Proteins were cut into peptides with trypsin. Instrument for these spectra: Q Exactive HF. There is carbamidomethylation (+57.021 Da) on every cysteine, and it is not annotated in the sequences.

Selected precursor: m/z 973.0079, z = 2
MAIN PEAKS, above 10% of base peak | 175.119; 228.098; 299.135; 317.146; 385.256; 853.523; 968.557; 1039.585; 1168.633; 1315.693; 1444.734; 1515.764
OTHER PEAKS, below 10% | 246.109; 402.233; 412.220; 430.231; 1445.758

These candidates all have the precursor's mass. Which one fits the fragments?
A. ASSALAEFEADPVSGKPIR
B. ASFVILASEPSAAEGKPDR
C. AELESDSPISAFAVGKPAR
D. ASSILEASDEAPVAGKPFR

A

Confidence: near certain
Peak annotations: 175.119: y1, 385.256: y3, 853.523: y8, 968.557: y9, 1039.585: y10, 1168.633: y11, 1315.693: y12, 1444.734: y13, 1515.764: y14, 246.109: b3, 317.146: b4, 430.231: b5, 228.098: b3-H2O, 299.135: b4-H2O, 412.220: b5-H2O, 402.233: a5